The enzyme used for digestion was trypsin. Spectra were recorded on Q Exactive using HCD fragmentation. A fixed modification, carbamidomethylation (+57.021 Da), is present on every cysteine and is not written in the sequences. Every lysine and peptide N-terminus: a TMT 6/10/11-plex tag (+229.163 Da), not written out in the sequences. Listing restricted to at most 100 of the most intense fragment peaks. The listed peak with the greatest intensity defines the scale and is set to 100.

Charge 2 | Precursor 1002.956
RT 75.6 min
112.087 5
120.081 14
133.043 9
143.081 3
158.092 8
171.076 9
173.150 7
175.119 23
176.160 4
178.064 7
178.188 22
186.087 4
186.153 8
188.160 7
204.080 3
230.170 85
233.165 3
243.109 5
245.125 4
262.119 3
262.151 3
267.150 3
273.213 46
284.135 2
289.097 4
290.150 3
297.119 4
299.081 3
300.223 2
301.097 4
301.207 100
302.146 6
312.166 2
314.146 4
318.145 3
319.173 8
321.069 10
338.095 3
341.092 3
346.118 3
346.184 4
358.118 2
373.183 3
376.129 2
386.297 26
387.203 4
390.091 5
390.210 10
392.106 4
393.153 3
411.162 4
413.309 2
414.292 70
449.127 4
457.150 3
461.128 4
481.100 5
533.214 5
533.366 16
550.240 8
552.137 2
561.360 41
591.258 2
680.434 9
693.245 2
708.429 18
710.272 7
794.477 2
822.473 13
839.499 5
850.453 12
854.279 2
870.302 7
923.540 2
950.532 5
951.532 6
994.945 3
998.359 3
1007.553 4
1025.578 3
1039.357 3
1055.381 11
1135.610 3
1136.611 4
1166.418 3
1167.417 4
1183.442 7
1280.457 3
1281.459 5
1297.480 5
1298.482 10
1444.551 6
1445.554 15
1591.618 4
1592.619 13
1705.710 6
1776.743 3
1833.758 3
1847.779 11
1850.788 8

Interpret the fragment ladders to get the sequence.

The precursor, m/z 1002.956 with charge state 2+, has neutral mass 2003.897 Da.

y series, C-terminal end first, starting from the mass of water plus a proton (19.018):
y1 175.119: +156.101 = R
y2 262.151: +87.032 = S
y3 319.173: +57.022 = G
y4 390.210: +71.037 = A
y5 550.240: +160.030 = C(+57.02)
y6 710.272: +160.032 = C(+57.02)
y7 870.302: +160.030 = C(+57.02)
y8 998.359: +128.057 = Q
y9 1055.381: +57.022 = G
y10 1183.442: +128.061 = Q
y11 1297.480: +114.038 = N
y12 1444.551: +147.071 = F
y13 1591.618: +147.067 = F
From the last y ion to the intact peptide (MH+): 413.29 = a mass that would fit A + L/I, after taking off the terminal +229.16

Reading the b ions from the N-terminus, with a proton (1.007) as the start:
b1 301.207: +300.200 = A with the terminal +229.16
b2 414.292: +113.085 = L/I
b3 561.360: +147.068 = F
b4 708.429: +147.069 = F
b5 822.473: +114.044 = N
b6 950.532: +128.059 = Q
b7 1007.553: +57.021 = G
b8 1135.610: +128.057 = Q

The matched sequence, ALFFNQGQCCCAGSR, has a theoretical mass of 2003.897 Da. These steps cannot tell L from I.

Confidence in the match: very strong, 99%
Annotated peaks: imm R-NH3 = 112.087 | imm F = 120.081 | imm C(cam) = 133.043 | y1-NH3 = 158.092 | y1 = 175.119 | internal QG = 186.087 | intact tag = 230.170 | internal NQ = 243.109 | y2-NH3 = 245.125 | internal FN = 262.119 | y2 = 262.151 | a1 = 273.213 | internal QC = 289.097 | b1 = 301.207 | y3-NH3 = 302.146 | internal QGQ = 314.146 | y3 = 319.173 | internal CC = 321.069 | internal GQC = 346.118 | y4-NH3 = 373.183 | internal CAGS = 376.129 | a2 = 386.297 | y4 = 390.210 | internal CCA = 392.106 | b2 = 414.292 | internal QCC = 449.127 | internal CCC = 481.100 | y5-NH3 = 533.214 | a3 = 533.366 | y5 = 550.240 | internal CCCA = 552.137 | b3 = 561.360 | a4 = 680.434 | y6-NH3 = 693.245 | b4 = 708.429 | y6 = 710.272 | a5 = 794.477 | b5 = 822.473 | y7 = 870.302 | b6 = 950.532 | b6 iso1 = 951.532 | y8 = 998.359 | b7 = 1007.553 | y9 = 1055.381 | b8 = 1135.610 | b8 iso1 = 1136.611 | y10-NH3 = 1166.418 | y10-NH3 iso1 = 1167.417 | y10 = 1183.442 | y11-NH3 = 1280.457 | y11 = 1297.480 | y12 = 1444.551 | y13 = 1591.618